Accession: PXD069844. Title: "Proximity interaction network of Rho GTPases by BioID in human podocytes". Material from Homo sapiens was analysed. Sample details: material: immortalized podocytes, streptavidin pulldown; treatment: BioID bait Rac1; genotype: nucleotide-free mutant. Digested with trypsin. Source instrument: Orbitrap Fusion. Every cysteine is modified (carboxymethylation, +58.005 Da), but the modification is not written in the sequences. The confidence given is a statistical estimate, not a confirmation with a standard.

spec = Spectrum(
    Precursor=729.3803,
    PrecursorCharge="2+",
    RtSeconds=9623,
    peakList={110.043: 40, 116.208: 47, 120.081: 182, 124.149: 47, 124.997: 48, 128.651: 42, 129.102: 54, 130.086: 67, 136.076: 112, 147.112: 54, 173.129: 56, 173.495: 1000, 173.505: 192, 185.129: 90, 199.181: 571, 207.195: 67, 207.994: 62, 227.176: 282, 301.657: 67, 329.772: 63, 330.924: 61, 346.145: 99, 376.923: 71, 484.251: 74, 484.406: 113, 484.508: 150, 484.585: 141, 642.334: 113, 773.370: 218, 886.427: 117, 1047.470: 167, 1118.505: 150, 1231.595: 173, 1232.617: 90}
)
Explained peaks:
* 147.11 = y1 +K
* 642.33 = y6
* 773.37 = y7 +M
* 1047.47 = y9 +CI
* 1118.51 = y10 +A
* 1231.60 = y11 +L
* 227.18 = b2 +LI
* 129.10 = y1-18
* 130.09 = y1-17
* 199.18 = a2
* 185.13 = LA internal
* 346.15 = LAC internal
* 120.08 = F immonium
* 136.08 = Y immonium
Match: LILACIMGYFAGK (0.99)
Mods: only the fixed ones
Formula: C68H108N14O17S2
Monoisotopic mass: 1456.7458 Da
Mass error: +0.1 ppm
Share of listed intensity explained: 48%
Protein's organism: Homo sapiens
Observed mass: 1456.746 Da
Stretches of unproven order: C5-I6, G8-G12